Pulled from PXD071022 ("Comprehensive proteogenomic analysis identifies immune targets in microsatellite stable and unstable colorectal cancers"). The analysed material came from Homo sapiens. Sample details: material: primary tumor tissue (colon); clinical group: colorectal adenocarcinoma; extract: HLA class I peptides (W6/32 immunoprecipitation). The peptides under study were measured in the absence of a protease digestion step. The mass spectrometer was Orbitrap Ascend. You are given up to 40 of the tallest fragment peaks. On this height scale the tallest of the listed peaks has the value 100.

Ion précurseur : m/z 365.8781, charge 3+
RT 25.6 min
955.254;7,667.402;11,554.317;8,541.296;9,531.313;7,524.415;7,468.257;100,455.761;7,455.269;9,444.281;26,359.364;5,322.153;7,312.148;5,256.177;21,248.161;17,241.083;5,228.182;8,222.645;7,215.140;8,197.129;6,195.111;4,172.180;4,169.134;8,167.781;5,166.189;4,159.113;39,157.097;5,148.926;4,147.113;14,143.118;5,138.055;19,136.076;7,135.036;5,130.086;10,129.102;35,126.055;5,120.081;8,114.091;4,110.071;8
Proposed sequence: RVPDPSPVTK - confident, 99%
Chemical formula: C48H82N14O15 | Precursor error: +3.7 ppm | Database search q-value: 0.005 | From protein: Beta/gamma crystallin domain-containing protein 1 (CRYBG1, Q9Y4K1) | Measured neutral mass: 1094.612 Da
Assignments: b2-NH3++ (120.08), y1-H2O (129.10), y1-NH3 (130.09), y1 (147.11), internal VP-CO (169.13), internal VP (197.13), y4++ (222.65), a2 (228.18), y2 (248.16), b2 (256.18), y4 (444.28), b4 (468.26), y5 (531.31)